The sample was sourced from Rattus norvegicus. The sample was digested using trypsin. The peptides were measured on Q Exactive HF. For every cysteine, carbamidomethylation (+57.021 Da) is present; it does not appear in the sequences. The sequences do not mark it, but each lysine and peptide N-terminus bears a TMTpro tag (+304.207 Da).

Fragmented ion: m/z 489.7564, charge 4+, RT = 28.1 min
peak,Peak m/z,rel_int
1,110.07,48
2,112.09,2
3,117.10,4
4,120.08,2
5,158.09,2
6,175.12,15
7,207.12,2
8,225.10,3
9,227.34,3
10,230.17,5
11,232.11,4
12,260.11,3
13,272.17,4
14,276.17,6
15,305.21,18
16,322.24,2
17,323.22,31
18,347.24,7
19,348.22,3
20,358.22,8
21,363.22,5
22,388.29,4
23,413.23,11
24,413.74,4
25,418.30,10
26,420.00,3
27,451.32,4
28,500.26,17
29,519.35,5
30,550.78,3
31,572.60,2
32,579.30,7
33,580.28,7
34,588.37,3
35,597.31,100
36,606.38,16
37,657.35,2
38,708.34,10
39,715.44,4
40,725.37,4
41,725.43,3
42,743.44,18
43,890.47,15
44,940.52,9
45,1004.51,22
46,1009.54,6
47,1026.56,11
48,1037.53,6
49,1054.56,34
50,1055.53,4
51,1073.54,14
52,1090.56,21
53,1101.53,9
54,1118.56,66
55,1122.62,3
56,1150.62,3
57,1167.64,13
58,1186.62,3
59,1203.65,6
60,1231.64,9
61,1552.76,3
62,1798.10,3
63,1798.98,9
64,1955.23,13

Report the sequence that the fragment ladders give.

The 4+ precursor at m/z 489.7564 corresponds to a neutral mass of 1954.996 Da.

y ladder as read from the C-terminus, with water plus a proton (19.018) as the base:
y1 175.12: +156.10 = R
y2 276.17: +101.05 = T
y3 413.23: +137.06 = H
y4 500.26: +87.03 = S
y5 597.31: +97.05 = P
y6 725.37: +128.06 = Q
Gap from the last y ion to MH+: 1230.63 = residues not identified by this step

Reading from the N-terminal end, the b series starts at a proton (1.007):
b1 418.30: +417.29 = L/I with the terminal +304.21
b2 519.35: +101.05 = T
b3 606.38: +87.03 = S
b4 743.44: +137.06 = H
b5 890.47: +147.03 = M(+15.99)
b6 1004.51: +114.04 = N
b7 1118.56: +114.05 = N
b8 1231.64: +113.08 = L/I

The matched sequence, LTSHM(ox)NNLQPSHTR, has a theoretical mass of 1954.997 Da. Telling L from I takes more than these masses.

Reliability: 0.99
Marked peaks:
110.07  imm H
112.09  imm R-NH3
158.09  y1-NH3+
175.12  y1+
207.12  y3++
225.10  SH internal
276.17  y2+
305.21  tag ion
363.22  b4-H2O++
413.23  y3+
418.30  b1+
500.26  y4+
519.35  b2+
550.78  b7-H2O++
579.30  y5-H2O+
580.28  y5-NH3+
588.37  b3-H2O+
597.31  y5+
606.38  b3+
708.34  y6-NH3+
715.44  a4+
725.37  y6+
725.43  b4-H2O+
743.44  b4+
890.47  b5+
940.52  b6-CH4SO+
1004.51  b6+
1054.56  b7-CH4SO+
1090.56  a7+
1101.53  b7-NH3+
1118.56  b7+
1167.64  b8-CH4SO+
1203.65  a8+
1231.64  b8+